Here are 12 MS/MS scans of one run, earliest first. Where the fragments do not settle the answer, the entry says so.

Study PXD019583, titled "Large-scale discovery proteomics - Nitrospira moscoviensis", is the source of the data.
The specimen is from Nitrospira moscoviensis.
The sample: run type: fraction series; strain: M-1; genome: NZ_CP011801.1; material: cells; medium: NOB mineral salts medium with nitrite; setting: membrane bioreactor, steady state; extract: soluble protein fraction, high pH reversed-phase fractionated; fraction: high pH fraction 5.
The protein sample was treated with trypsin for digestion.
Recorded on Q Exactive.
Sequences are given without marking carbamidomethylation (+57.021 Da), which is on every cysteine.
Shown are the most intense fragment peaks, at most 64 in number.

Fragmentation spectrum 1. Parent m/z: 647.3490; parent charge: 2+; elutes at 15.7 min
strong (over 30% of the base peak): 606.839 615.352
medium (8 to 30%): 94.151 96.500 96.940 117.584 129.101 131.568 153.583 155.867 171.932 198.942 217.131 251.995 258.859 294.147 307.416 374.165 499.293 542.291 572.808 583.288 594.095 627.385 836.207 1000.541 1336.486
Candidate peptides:
  RTLQKPFEM[+15.9949]K (confidence 90%)
Marked peaks:
mz,ion
294.147,y2+
499.293,b4+
627.385,b5+
1000.541,b8+
129.101,y1-H2O+
615.352,prec-CH4SO++

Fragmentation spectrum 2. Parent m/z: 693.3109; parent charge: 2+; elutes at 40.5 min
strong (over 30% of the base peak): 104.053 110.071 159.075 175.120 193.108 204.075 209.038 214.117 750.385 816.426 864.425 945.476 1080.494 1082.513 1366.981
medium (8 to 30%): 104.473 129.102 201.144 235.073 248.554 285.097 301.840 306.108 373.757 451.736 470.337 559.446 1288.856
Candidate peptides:
  TGM[+15.9949]SEGGPTFVMR (confidence 90%)
Marked peaks:
mz,ion
175.120,y1+
750.385,y6+
864.425,y8+
1080.494,y10+
159.075,b2+
306.108,b3+
104.053,imm(M)

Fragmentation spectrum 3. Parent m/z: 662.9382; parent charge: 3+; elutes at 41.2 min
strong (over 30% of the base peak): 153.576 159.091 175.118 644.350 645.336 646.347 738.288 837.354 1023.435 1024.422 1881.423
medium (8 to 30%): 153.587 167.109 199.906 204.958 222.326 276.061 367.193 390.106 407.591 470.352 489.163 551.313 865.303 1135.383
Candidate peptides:
  CKGCAQCVWVCDNMAK (confidence 90%)
Marked peaks:
mz,ion
738.288,y6+
837.354,y7+
1023.435,y8+
865.303,b7+
489.163,b4-NH3+
390.106,internal CDN
159.091,imm(W)

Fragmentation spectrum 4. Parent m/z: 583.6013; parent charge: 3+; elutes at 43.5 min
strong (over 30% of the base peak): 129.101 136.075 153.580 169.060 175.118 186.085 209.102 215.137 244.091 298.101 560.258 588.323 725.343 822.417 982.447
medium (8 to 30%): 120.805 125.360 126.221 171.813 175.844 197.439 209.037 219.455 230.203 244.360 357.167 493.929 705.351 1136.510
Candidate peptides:
  ANELMAHCYAHLYR (confidence 90%)
Marked peaks:
mz,ion
175.118,y1+
588.323,y4+
822.417,y6+
982.447,y7+
560.258,y8++
186.085,b2+
169.060,b2-NH3+
298.101,b3-NH3+
209.102,internal AH
244.091,internal NE
136.075,imm(Y)

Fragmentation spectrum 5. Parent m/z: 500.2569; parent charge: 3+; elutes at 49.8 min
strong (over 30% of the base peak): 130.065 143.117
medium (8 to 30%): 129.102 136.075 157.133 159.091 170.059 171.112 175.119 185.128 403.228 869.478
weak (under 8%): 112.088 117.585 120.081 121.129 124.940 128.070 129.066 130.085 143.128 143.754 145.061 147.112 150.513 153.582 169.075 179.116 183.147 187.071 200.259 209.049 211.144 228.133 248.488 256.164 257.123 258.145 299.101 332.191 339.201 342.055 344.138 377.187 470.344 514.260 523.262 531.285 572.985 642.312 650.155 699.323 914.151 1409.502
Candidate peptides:
  AVGSWEPLQQAGQK (confidence 99%)
Marked peaks:
mz,ion
147.112,y1+
332.191,y3+
403.228,y4+
531.285,y5+
869.478,y8+
171.112,b2+
228.133,b3+
129.102,y1-H2O+
130.085,y1-NH3+
258.145,y2-NH3+
514.260,y5-NH3+
642.312,y6-NH3+
143.117,a2+
257.123,internal QAG
339.201,internal PLQ
159.091,imm(W)

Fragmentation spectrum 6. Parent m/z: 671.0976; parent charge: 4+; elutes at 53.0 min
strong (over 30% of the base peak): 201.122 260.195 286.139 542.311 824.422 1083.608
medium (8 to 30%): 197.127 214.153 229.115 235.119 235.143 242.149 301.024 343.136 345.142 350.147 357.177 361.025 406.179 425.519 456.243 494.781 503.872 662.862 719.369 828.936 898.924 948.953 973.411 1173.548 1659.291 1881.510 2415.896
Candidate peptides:
  GLDLQVVYHSHPHDPARPSVTDIK (confidence 60%)
  another sequence or form (confidence 40%)
Marked peaks:
mz,ion
260.195,y2+
1083.608,y10+
542.311,y10++
828.936,y15++
286.139,b3+
350.147,internal PHD
357.177,internal DLQ
456.243,internal DLQV

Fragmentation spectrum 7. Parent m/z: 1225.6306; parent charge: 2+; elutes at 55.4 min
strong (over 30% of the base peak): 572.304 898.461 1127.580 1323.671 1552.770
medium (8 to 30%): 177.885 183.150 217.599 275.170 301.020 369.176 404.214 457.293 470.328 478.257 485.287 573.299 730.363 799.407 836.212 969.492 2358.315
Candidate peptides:
  KAWVDAGAVSAAPVSAAPASAPAEAGK (confidence 90%)
Marked peaks:
mz,ion
275.170,y3+
404.214,y4+
572.304,y6+
730.363,y8+
969.492,y11+
1323.671,y15+
1552.770,y18+
485.287,b4+
799.407,b8+
898.461,b9+
1127.580,b12+
369.176,internal APAE

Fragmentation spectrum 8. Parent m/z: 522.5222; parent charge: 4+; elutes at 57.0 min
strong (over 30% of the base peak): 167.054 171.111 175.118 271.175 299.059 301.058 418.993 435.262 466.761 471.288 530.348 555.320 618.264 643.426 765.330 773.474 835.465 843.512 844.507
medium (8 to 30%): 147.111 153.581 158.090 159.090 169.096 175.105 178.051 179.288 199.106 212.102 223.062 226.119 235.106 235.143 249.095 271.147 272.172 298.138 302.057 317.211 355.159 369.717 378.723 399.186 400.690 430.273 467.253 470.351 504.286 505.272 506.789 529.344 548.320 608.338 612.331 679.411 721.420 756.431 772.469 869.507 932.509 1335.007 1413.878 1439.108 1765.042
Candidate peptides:
  RKVGTVDLPQEVFGCEPR (confidence 90%)
Marked peaks:
mz,ion
175.118,y1+
272.172,y2+
618.264,y5+
765.330,y6+
756.431,b7+
378.723,b7++
869.507,b8+
435.262,b8++
612.331,b11++
158.090,y1-NH3+
369.717,b7-H2O++
355.159,internal PQE
Likely interfering peptide: LPNIYNALK (2+), giving y1+ 147.111, y5+ 608.338, y6+ 721.420, y7+ 835.465, y8+ 932.509

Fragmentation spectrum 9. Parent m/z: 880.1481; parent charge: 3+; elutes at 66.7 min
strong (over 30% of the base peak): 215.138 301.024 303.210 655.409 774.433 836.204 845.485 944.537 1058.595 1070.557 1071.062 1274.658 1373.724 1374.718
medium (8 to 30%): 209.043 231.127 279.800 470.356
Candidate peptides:
  EIKKPELDAQLVSENVATQLEKR (confidence 90%)
Marked peaks:
mz,ion
303.210,y2+
774.433,y6+
845.485,y7+
944.537,y8+
1058.595,y9+
1274.658,y11+
1373.724,y12+
1070.557,y19++
215.138,a2+
1071.062,y19++ isotope
1374.718,y12+ isotope

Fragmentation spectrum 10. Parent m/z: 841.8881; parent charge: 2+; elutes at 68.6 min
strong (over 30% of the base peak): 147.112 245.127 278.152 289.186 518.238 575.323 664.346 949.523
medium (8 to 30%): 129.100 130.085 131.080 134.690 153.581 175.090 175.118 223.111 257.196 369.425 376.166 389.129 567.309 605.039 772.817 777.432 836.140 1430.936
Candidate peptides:
  GTDDPTM[+15.9949]ATLPFMAAK (confidence 90%)
Marked peaks:
mz,ion
147.112,y1+
289.186,y3+
664.346,y6+
777.432,y7+
949.523,y9+
389.129,b4+
129.100,y1-H2O+
130.085,y1-NH3+
131.080,a2+
245.127,internal PF
376.166,internal PFM
518.238,internal PFMAA

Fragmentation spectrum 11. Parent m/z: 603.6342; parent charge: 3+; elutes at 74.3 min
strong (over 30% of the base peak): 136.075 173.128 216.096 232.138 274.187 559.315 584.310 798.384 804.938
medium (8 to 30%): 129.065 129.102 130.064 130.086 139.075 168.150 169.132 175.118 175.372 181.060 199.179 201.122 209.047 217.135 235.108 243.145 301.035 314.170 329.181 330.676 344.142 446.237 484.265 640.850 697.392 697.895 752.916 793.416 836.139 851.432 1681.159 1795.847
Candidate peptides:
  TPDRAEQFAAYLVDGR (confidence 90%)
Marked peaks:
mz,ion
175.118,y1+
232.138,y2+
446.237,y4+
559.315,y5+
793.416,y7+
798.384,b7+
136.075,imm(Y)

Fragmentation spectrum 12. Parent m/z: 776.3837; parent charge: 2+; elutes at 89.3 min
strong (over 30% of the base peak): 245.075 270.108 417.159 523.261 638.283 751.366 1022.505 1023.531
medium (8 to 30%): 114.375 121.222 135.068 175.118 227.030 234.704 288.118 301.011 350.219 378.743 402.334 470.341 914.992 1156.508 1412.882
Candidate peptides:
  ATDEIGTLIDSFNR (confidence 90%)
Marked peaks:
mz,ion
175.118,y1+
523.261,y4+
638.283,y5+
751.366,y6+
1022.505,y9+
288.118,b3+
417.159,b4+
270.108,b3-H2O+